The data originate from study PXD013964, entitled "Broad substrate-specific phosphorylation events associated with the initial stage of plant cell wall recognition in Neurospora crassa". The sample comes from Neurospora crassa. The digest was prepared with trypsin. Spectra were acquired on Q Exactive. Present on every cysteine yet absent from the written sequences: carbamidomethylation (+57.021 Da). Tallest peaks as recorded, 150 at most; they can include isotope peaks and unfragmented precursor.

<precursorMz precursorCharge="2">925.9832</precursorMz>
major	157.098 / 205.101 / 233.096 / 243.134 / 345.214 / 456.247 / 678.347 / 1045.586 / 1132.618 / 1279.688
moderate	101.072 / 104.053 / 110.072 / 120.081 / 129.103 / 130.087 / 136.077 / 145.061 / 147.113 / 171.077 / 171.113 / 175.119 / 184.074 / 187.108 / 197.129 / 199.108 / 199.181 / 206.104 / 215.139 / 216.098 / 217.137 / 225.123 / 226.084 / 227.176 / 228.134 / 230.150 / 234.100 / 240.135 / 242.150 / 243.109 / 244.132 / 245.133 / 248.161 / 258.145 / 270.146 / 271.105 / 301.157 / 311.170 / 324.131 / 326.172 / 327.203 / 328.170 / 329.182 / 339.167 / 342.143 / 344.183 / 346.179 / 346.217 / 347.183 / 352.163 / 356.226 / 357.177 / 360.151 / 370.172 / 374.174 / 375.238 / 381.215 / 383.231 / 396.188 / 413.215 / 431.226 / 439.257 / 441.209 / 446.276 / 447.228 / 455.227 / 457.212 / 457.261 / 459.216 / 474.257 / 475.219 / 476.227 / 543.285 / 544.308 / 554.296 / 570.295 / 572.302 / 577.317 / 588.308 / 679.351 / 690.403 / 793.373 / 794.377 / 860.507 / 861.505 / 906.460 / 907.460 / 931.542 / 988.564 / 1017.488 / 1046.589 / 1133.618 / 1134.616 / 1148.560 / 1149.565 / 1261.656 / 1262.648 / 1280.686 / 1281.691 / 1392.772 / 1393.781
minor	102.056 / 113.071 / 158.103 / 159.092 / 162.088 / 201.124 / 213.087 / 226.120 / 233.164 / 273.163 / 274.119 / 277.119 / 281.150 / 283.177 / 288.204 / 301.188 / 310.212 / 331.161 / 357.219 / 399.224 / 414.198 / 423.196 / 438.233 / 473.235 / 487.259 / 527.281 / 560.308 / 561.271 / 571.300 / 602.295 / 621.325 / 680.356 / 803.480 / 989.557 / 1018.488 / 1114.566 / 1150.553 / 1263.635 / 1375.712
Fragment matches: 175.119 y1; 288.204 y2; 375.238 y3; 446.276 y4; 577.317 y5; 690.403 y6; 803.480 y7; 860.507 y8; 931.542 y9; 988.564 y10; 1045.586 y11; 1132.618 y12; 1279.688 y13; 1392.772 y14; 145.061 b2; 244.132 b3; 331.161 b4; 459.216 b6; 572.302 b7; 357.219 y3-H2O; 1261.656 y13-H2O; 1262.648 y13-NH3; 226.120 b3-H2O; 370.172 b5-H2O; 441.209 b6-H2O; 554.296 b7-H2O; 431.226 a6; 544.308 a7; 216.098 int SGA; 242.150 int GAL; 243.109 int GGAG; 329.182 int SGAL; 104.053 M immonium; 120.081 F immonium; 861.505 y8+i; 1046.589 y11+i; 1133.618 y12+i; 1134.616 y12+2i; 1280.686 y13+i; 1281.691 y13+2i; 1393.781 y14+i
Leading candidate: SGVSGALFSGGAGLLMASLR
Confidence: 0.90
Alternative assignments: none
PTMs: none
Formula: C80H135N23O25S
Theoretical neutral mass: 1849.9720 Da
Intensity explained: 30%
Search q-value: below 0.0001
Neutral mass: 1849.952 Da
Order not shown by the fragments: S1-G2, G5-A6